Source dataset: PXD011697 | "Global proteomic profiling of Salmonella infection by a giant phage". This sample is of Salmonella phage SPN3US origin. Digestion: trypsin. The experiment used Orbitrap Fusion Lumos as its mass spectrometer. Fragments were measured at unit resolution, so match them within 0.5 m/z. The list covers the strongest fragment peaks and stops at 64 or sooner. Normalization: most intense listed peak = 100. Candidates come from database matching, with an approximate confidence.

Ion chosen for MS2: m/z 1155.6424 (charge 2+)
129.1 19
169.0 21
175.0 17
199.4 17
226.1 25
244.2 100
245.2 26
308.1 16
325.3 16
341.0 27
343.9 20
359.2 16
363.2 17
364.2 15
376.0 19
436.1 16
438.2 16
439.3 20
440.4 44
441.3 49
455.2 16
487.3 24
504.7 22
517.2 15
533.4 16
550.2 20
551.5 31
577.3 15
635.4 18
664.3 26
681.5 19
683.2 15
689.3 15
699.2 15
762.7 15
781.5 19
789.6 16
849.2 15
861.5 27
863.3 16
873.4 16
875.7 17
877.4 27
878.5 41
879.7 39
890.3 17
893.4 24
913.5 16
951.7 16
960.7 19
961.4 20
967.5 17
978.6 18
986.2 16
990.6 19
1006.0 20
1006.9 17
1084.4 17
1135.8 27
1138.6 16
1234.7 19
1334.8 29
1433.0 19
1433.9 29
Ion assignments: {"y2 or a3": 244.2, "y3-18": 325.3, "b4": 359.2, "y4": 440.4, "b5": 487.3, "y5-17": 551.5, "y6": 681.5, "b7-17": 699.2, "b8-18": 861.5, "y8": 877.4, "b9-17": 961.4, "b9": 978.6, "b13": 1433.9}
ID: AAESQQTYVVVEKPVIQPVPK (almost certain, 99%)
Modified residues: none | Chemical formula: C105H172N26O32 | Precursor mass error: +3.1 ppm | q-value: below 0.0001